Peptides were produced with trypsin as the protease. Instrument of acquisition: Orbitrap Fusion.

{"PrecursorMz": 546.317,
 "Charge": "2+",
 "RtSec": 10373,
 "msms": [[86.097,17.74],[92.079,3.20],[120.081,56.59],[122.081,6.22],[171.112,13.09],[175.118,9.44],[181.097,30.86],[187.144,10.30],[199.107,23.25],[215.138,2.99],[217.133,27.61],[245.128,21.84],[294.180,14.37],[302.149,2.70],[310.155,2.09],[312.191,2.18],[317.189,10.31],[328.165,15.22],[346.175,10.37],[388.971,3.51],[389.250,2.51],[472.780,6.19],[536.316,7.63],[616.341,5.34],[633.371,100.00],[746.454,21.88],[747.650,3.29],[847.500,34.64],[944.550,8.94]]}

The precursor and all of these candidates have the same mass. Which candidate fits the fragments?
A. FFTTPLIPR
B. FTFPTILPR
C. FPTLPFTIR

Choice C, FPTLPFTIR. A count of matched b and y ions gives 3 for A, 3 for B and 11 for C.

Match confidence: 0.99
Peaks accounted for: 86.097 (imm. L/I), 120.081 (imm. F), 171.112 (int(PT-CO)), 175.118 (y1+), 181.097 (int(PT-H2O)), 187.144 (int(TL-CO)), 199.107 (int(PT)), 215.138 (int(TL)), 217.133 (a2+), 245.128 (b2+), 294.180 (int(PTL-H2O)), 312.191 (int(PTL)), 317.189 (y5++), 328.165 (b3-H2O+), 346.175 (b3+), 389.250 (y3+), 472.780 (y8++), 536.316 (y4+), 616.341 (y5-NH3+), 633.371 (y5+), 746.454 (y6+), 847.500 (y7+), 944.550 (y8+)